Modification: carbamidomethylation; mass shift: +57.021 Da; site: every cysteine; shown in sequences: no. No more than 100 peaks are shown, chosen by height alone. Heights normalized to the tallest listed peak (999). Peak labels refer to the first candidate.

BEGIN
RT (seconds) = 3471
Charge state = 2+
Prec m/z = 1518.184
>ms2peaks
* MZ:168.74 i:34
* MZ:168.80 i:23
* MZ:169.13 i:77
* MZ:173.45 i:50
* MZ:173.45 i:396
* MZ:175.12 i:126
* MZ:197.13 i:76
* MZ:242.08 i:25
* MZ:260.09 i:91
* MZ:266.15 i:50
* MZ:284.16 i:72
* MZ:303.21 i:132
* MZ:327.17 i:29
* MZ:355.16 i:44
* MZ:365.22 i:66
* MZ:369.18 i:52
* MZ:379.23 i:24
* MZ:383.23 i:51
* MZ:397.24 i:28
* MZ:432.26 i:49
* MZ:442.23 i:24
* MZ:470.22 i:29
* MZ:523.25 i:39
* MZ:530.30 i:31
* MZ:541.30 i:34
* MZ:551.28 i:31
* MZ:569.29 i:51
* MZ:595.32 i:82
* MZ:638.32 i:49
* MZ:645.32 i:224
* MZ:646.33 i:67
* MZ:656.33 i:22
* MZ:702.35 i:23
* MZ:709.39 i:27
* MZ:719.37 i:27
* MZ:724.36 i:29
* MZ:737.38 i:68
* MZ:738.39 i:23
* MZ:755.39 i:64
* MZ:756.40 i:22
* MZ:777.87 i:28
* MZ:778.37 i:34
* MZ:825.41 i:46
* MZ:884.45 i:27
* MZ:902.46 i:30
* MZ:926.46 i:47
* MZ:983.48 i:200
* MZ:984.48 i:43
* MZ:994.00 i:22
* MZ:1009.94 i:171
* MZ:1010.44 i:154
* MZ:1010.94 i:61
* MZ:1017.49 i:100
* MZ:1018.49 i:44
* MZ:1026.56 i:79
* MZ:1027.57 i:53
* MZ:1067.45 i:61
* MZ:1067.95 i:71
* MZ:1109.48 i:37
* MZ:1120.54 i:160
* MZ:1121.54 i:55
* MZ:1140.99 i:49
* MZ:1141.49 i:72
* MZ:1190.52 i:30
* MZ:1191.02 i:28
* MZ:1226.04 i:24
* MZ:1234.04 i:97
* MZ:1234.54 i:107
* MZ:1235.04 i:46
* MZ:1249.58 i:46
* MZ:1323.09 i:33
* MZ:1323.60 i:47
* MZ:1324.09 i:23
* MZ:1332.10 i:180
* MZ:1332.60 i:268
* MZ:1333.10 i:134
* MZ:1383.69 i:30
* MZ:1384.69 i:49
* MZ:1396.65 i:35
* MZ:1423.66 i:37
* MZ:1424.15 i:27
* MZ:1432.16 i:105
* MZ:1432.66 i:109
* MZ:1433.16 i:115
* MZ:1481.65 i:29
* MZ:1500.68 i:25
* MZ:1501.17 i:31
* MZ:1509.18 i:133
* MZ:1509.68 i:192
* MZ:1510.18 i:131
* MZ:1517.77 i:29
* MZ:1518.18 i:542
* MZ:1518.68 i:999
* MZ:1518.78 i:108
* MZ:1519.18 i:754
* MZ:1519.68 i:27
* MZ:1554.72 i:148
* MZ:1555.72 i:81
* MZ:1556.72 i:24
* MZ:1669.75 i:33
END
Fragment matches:
ion	m/z
y1	175.12
y2	303.21
y3	432.26
y4	595.32
y5	724.36
y6	825.41
y7	926.46
y8	983.48
y9	1120.54
y10	1249.58
y11	1396.65
y13	1554.72
y13^2+	777.87
y14	1669.75
y17^2+	1009.94
y18^2+	1067.45
y19^2+	1140.99
y20^2+	1190.52
y21^2+	1234.04
y23^2+	1332.10
y25^2+	1432.16
b3	260.09
b5	470.22
b6	569.29
b7	656.33
b8	755.39
b9	902.46
b10	1017.49
b14	1481.65
y23-18^2+	1323.09
y25-17^2+	1423.66
b3-18	242.08
b4-18	355.16
b6-18	551.28
b7-18	638.32
b8-18	737.38
b9-18	884.45
a5	442.23
a6	541.30
p-18^2+	1509.18
p^2+	1518.18
int(PV-28)	169.13
int(PV)	197.13
int(PVS-18)	266.15
int(PVS)	284.16
int(PVSV)	383.23
int(SLPV)	397.24
int(PVSVF)	530.30
int(PVSVFN(+0.98))	645.32
int(PVSVFN(+0.98)) iso1	646.33
b8-18 iso1	738.39
b8 iso1	756.40
y13^2+ iso1	778.37
y8 iso1	984.48
y17^2+ iso1	1010.44
y17^2+ iso2	1010.94
b10 iso1	1018.49
y18^2+ iso1	1067.95
y9 iso1	1121.54
y19^2+ iso1	1141.49
y20^2+ iso1	1191.02
y21^2+ iso1	1234.54
y21^2+ iso2	1235.04
y23-18^2+ iso1	1323.60
y23-18^2+ iso2	1324.09
y23^2+ iso1	1332.60
y23^2+ iso2	1333.10
y25-17^2+ iso1	1424.15
y25^2+ iso1	1432.66
y25^2+ iso2	1433.16
p-18^2+ iso1	1509.68
p-18^2+ iso2	1510.18
p^2+ iso1	1518.68
p^2+ iso2	1519.18
p^2+ iso3	1519.68
y13 iso1	1555.72
y13 iso2	1556.72
Sequence: GDSLPVSVFN(+0.98)GYEDGTFEHGTTEYEKR
Estimated probability: 0.99
Mods: deamidation on N10 | Explained intensity: 86% | Cleavages seen: 22 of 26 | Protein: Pyruvate-ferredoxin/flavodoxin oxidoreductase (por, A0AA86AQI5) | Organism: Sulfurospirillum multivorans

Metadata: The study's record names Sulfurospirillum multivorans and Sulfurospirillum cavolei NBRC 109482. Recorded for this sample: material: cells; extract: crude extract, short SDS gel cleanup. The proteins were cleaved with trypsin. Precursors were fragmented using HCD; instrument: Orbitrap Fusion.